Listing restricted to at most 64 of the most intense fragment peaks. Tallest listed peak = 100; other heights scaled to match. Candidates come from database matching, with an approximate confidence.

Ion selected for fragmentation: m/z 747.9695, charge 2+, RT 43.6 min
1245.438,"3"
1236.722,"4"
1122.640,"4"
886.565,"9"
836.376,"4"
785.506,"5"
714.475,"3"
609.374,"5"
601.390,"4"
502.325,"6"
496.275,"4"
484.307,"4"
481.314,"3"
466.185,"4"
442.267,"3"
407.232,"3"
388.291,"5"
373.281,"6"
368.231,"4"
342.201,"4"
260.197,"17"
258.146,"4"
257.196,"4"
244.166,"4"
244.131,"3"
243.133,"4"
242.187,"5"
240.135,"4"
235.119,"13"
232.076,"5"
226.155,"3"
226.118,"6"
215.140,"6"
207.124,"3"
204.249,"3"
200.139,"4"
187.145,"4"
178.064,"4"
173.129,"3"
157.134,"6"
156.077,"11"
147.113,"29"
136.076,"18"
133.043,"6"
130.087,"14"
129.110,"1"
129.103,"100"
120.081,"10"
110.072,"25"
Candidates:
1. [Gln->pyro-Glu]-QIKKQTALVELLK (secure, 99%)
Calculated monoisotopic mass: 1493.9181 Da | Intensity explained: 50% | Cleavages seen: 8 of 12 | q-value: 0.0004 | Order not shown by the fragments: Q1-K4, T6-A7
Assignments:
1245.438,"3" [n/a]
1236.722,"4" [n/a]
1122.640,"4" [n/a]
886.565,"9" [y8]
836.376,"4" [n/a]
785.506,"5" [n/a]
714.475,"3" [y6]
609.374,"5" [b5]
601.390,"4" [y5]
502.325,"6" [y4]
496.275,"4" [n/a]
484.307,"4" [n/a]
481.314,"3" [b4]
466.185,"4" [n/a]
442.267,"3" [n/a]
407.232,"3" [n/a]
388.291,"5" [n/a]
373.281,"6" [y3]
368.231,"4" [n/a]
342.201,"4" [LVE internal]
260.197,"17" [y2]
258.146,"4" [n/a]
257.196,"4" [n/a]
244.166,"4" [n/a]
244.131,"3" [n/a]
243.133,"4" [n/a]
242.187,"5" [y2-H2O]
240.135,"4" [n/a]
235.119,"13" [n/a]
232.076,"5" [n/a]
226.155,"3" [n/a]
226.118,"6" [n/a]
215.140,"6" [n/a]
207.124,"3" [n/a]
204.249,"3" [n/a]
200.139,"4" [n/a]
187.145,"4" [n/a]
178.064,"4" [n/a]
173.129,"3" [n/a]
157.134,"6" [n/a]
156.077,"11" [n/a]
147.113,"29" [y1]
136.076,"18" [n/a]
133.043,"6" [n/a]
130.087,"14" [y1-NH3]
129.110,"1" [n/a]
129.103,"100" [y1-H2O]
120.081,"10" [n/a]
110.072,"25" [n/a]

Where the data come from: This one is from Bos taurus. Sample details: material: commercial serum albumin preparation; commercial source: VWR; extract: reduced, carbamidomethylated, trypsin digest. The protease here was trypsin. Data were collected with HCD fragmentation on Q Exactive.